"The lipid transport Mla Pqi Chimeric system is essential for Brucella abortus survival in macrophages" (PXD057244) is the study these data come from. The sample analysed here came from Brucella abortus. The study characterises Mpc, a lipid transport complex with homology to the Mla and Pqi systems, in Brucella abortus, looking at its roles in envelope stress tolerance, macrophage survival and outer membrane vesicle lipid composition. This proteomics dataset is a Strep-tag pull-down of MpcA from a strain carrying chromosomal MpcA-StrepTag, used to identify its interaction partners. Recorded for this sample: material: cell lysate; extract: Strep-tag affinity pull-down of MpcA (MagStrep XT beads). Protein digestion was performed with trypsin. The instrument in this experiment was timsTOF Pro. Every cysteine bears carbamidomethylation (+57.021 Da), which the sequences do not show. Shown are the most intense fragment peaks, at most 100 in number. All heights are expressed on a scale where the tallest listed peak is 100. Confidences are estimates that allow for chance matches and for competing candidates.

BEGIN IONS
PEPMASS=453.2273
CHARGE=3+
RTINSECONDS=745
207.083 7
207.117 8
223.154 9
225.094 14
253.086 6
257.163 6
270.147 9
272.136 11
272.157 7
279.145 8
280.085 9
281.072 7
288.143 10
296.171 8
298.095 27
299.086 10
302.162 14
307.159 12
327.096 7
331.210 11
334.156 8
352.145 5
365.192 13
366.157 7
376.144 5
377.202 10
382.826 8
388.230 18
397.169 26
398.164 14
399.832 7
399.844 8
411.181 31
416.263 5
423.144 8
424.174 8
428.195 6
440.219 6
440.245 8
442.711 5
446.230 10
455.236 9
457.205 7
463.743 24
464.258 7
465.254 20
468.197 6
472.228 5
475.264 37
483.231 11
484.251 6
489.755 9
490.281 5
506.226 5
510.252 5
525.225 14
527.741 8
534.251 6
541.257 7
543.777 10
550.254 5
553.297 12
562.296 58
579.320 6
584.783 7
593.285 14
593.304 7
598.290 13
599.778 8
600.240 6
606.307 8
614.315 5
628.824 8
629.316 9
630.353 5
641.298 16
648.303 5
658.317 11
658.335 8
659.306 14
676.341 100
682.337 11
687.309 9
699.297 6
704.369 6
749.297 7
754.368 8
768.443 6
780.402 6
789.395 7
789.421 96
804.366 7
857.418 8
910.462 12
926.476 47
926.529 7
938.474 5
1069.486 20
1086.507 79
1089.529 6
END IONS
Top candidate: TAVCHLNSSGGVR - almost certain
Mods: only the fixed ones; Formula: C54H92N20O19S; Monoisotopic mass: 1356.6568 Da; Precursor mass error: +2.4 ppm; Explained intensity: 51%; Backbone bonds with an ion: 10 of 12; From protein: Lipoprotein (BruAb1_1291, Q57CK6); Location: 104-116; Species: Brucella abortus; Neutral mass: 1356.660 Da
Fragment ions: {"y3": 331.210, "y4": 388.230, "y5": 475.264, "y6": 562.296, "y7": 676.341, "y8": 789.421, "y9": 926.476, "y9^2+": 463.743, "y10": 1086.507, "y11^2+": 593.285, "y12^2+": 628.824, "b3": 272.157, "b6": 682.337, "y2-NH3": 257.163, "y7-H2O": 658.335, "y7-NH3": 659.306, "y9-NH3^2+": 455.236, "y10-NH3": 1069.486, "y11-NH3^2+": 584.783, "internal CH": 298.095, "internal HLN": 365.192, "internal CHL": 411.181, "internal VCHL": 510.252, "internal CHLN": 525.225}